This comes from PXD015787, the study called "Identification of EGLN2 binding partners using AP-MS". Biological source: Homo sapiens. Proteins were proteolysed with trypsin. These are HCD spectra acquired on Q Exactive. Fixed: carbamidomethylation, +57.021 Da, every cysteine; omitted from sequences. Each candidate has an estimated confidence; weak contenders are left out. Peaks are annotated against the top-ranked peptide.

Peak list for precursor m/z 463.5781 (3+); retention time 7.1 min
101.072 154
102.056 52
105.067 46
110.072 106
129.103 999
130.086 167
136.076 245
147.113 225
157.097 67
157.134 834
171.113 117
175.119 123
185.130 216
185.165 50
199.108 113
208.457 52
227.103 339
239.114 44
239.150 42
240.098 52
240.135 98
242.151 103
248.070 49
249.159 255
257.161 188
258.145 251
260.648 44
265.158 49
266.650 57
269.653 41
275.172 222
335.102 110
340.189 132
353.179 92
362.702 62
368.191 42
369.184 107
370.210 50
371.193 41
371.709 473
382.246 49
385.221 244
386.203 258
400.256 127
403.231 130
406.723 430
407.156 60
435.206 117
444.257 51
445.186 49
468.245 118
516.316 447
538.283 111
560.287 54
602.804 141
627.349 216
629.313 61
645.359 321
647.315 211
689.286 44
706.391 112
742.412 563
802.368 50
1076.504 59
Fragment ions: {"imm Q": 101.072, "imm E": 102.056, "y1-H2O": 129.103, "y1-NH3": 130.086, "y1": 147.113, "a2": 157.134, "b2": 185.130, "internal PE-CO": 199.108, "internal PE": 227.103, "internal LQ": 242.151, "internal SC": 248.070, "y2-H2O": 257.161, "y2-NH3": 258.145, "y2": 275.172, "internal SCS": 335.102, "internal PEL": 340.189, "y6-H2O++": 362.702, "internal LQQ": 370.210, "internal ELQ": 371.193, "y6++": 371.709, "b4-H2O": 382.246, "y3-H2O": 385.221, "y3-NH3": 386.203, "b4": 400.256, "y3": 403.231, "internal PELQ": 468.245, "y4": 516.316, "b5": 560.287, "y10++": 602.804, "y5-H2O": 627.349, "b6-H2O": 629.313, "y5": 645.359, "b6": 647.315, "y6": 742.412, "y9": 1076.504}
Best hit: ALKSCSPELQQK
Reliability: near certain
Modified residues: only the fixed ones
Chemical formula: C58H101N17O20S
Share of listed intensity explained: 74%
Cleavages seen: 10 of 11
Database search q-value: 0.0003
Protein: Carbonyl reductase [NADPH] 1 (CBR1, P16152)
Residues: 146-157
Protein's organism: Homo sapiens
Neutral mass: 1387.712 Da
Order taken from the database: A1-L2